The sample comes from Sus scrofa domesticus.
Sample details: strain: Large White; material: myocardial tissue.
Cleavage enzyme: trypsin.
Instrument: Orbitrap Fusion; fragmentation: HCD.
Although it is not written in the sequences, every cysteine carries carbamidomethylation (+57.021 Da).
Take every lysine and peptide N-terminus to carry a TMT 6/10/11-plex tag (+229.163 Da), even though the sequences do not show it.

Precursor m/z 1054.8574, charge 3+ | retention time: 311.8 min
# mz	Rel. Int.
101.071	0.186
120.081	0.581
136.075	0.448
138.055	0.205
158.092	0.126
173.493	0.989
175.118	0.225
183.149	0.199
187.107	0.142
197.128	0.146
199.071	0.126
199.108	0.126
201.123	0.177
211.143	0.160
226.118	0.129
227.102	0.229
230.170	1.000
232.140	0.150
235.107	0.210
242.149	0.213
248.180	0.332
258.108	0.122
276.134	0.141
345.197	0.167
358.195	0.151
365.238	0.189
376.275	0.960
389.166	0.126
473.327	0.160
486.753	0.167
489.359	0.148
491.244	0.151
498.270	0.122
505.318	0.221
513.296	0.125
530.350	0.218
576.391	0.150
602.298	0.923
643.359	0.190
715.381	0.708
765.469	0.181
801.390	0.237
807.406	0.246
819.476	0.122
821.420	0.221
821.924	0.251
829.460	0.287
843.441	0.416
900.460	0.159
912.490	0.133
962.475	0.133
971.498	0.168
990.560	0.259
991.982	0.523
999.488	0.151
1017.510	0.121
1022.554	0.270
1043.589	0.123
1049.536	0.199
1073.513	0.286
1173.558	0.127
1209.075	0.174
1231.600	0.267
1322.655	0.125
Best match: DFSLDLETDGESITADEYLENSLK
Reliability: highly likely, 90%
Theoretical neutral mass: 3161.5545 Da | Intensity explained: 24% | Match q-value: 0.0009 | From protein: Guanylate binding protein 1 (GBP1, W5TZE9) | Organism: Sus scrofa | Observed mass: 3161.550 Da
Fragment assignments: {"y1": 376.275, "y2": 489.359, "y3": 576.391, "y5": 819.476, "b1": 345.197, "b5": 807.406, "b7": 1049.536, "F immonium": 120.081, "Y immonium": 136.075, "whole tag": 230.170}